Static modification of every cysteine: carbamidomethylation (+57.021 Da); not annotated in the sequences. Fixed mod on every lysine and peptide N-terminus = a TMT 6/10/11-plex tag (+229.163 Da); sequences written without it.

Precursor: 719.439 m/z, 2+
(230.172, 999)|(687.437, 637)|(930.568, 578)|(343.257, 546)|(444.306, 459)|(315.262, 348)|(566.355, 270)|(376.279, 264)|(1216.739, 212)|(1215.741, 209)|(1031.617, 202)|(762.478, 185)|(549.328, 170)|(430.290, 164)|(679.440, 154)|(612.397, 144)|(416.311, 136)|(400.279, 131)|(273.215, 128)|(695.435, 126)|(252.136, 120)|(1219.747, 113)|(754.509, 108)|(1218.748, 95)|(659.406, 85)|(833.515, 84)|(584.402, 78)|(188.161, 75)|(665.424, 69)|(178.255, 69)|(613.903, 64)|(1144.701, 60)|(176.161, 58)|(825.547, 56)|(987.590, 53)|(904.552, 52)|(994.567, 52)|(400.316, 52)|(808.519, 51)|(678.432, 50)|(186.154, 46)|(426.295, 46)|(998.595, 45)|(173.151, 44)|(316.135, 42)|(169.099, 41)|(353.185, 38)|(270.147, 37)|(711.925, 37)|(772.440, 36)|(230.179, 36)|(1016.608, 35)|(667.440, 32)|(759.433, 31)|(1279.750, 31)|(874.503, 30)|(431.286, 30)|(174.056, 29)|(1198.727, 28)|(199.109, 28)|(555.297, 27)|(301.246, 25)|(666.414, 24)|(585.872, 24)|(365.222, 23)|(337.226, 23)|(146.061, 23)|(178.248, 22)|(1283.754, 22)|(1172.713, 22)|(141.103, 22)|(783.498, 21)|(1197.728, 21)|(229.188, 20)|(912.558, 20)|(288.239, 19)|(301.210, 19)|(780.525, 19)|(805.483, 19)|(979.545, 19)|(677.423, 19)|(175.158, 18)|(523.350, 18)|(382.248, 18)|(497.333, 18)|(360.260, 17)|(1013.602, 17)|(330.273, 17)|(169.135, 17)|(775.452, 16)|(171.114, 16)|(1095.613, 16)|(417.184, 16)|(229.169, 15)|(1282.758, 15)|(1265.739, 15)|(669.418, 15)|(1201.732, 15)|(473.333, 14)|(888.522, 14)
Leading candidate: LTPAM(+15.99)IW(+3.99)K
Certainty: 90%
Modified residues: oxidation on M5 and oxidation to kynurenine on W7 | Calculated mass: 1436.8467 Da | Explained intensity: 65% | From protein: Type I-B CRISPR-associated protein Cas8b/Csh1 (Dhaf_3939, B8FSG5) | Protein positions: 595-602 | Protein's organism: Desulfitobacterium hafniense | Observed mass: 1436.863 Da
Assigned peaks: cleaved tag = 230.172, int TPA-18 = 252.136, int TPA = 270.147, a1 = 315.262, int PAM(+15.99) = 316.135, b1 = 343.257, y1 = 376.279, a2 = 416.311, int TPAM(+15.99) = 417.184, b2-18 = 426.295, b2 = 444.306, b3-18 = 523.350, y2-17 = 549.328, y2 = 566.355, a4 = 584.402, b4 = 612.397, y3 = 679.440, precursor-64^2 = 687.437, b5-64 = 695.435, b5 = 759.433, y4-64 = 762.478, b6-64 = 808.519, y5-64 = 833.515, y6-64 = 930.568, y6 = 994.567, b7-64 = 998.595, y7-64 = 1031.617, y7 = 1095.613

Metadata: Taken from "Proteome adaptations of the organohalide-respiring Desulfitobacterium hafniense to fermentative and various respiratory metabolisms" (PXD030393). The biological source of the sample is Desulfitobacterium hafniense DCB-2. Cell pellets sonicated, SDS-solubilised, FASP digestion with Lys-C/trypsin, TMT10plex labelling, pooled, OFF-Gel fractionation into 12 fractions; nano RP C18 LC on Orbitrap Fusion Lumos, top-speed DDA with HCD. The sample: strain: DCB-2; material: cells; extract: OFF-Gel peptide fraction; fraction: 12. Protease for the digest: trypsin. The measurements used Orbitrap Fusion Lumos as the mass spectrometer and HCD for fragmentation.